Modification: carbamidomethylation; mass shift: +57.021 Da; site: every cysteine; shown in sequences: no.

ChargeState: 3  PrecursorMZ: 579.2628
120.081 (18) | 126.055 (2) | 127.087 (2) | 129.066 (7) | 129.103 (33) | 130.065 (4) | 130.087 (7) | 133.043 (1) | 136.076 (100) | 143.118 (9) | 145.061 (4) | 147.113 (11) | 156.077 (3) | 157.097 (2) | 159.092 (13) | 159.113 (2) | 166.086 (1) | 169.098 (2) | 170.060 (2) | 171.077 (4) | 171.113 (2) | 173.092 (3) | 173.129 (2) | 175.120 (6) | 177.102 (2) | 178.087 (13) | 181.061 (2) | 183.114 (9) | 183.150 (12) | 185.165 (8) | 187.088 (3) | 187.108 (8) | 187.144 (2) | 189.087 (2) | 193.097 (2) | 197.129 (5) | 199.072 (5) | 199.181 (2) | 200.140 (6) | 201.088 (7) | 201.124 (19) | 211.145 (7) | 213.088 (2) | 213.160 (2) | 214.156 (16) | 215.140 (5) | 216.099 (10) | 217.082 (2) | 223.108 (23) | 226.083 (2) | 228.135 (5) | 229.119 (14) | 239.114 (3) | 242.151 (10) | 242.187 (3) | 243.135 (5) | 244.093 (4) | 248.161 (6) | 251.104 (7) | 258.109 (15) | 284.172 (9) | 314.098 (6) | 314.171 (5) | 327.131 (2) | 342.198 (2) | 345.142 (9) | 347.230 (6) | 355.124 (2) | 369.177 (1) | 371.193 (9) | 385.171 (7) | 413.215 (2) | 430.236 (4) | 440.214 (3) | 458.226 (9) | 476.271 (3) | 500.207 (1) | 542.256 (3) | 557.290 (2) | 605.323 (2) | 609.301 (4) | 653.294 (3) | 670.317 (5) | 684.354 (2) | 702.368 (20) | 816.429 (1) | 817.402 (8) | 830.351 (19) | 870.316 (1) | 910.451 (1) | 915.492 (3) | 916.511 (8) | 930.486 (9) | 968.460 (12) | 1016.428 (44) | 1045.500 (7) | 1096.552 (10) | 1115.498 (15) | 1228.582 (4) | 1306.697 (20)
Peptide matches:
  YSGAELVWCQEEHK 0.99
Chemical formula: C76H110N20O25S
Monoisotopic mass: 1734.7672 Da
Error: -0.3 ppm
Intensity explained: 45%
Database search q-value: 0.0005
Measured neutral mass: 1734.767 Da
Peak labels: 129.103 = y_1-H2O, 130.087 = y_1-NH3, 133.043 = imm(C(cam)), 136.076 = imm(Y), 147.113 = y_1, 159.092 = imm(W), 216.099 = int SGA, 223.108 = a_2, 251.104 = b_2, 258.109 = int GAE, 284.172 = y_2, 314.171 = int AEL, 345.142 = int SGAE, 371.193 = int GAEL, 413.215 = y_3, 500.207 = y_7-NH3^2+, 542.256 = y_4, 653.294 = y_5-NH3, 670.317 = y_5, 830.351 = y_6, 1016.428 = y_7, 1115.498 = y_8, 1228.582 = y_9

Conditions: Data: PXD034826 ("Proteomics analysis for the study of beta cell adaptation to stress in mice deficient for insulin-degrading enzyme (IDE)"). Taxonomy: Mus musculus. Sample conditions: strain: NOD; material: pancreatic islets. The protein sample was treated with trypsin for digestion. Recorded on timsTOF. Fragments with a clear isotope pattern were recalculated as singly charged ions.